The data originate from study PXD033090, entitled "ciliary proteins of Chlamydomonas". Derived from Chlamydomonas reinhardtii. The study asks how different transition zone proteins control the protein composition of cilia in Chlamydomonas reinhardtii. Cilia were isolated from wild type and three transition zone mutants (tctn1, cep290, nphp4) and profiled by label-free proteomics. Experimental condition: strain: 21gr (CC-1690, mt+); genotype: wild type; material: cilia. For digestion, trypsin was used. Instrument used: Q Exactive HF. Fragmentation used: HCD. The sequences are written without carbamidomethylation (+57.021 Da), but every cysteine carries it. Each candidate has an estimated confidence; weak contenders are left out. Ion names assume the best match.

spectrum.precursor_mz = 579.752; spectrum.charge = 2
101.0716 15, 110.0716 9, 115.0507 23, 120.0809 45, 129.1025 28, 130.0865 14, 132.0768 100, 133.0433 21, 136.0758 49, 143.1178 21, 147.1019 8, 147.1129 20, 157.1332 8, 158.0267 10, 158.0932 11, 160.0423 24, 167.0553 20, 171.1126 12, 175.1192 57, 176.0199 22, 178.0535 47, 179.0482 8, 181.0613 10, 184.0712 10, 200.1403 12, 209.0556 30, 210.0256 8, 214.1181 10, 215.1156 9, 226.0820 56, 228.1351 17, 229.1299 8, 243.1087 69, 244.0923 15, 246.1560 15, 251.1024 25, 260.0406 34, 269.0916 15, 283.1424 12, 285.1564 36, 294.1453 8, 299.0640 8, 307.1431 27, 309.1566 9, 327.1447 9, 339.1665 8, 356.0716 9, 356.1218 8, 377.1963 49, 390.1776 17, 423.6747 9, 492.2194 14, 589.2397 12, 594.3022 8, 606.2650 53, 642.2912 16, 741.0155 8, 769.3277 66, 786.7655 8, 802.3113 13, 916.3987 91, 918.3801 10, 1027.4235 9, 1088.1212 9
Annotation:
y1	175.1192
y2	246.1560
y3	377.1963
y4	492.2194
y5	606.2650
y6	769.3277
y7	916.3987
b2	243.1087
b3	390.1776
y1-NH3	158.0932
y2-NH3	229.1299
y5-NH3	589.2397
y8-NH3	1027.4235
b2-NH3	226.0820
a2	215.1156
immonium Q	101.0716
immonium F	120.0809
immonium Y	136.0758
Match: NQFYNDMAR
Estimated probability: 99%
Alternatives: n/a
Calculated mass: 1157.4924 Da
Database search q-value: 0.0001
Precursor neutral mass: 1157.489 Da
Residues the ladder does not order: N1-Q2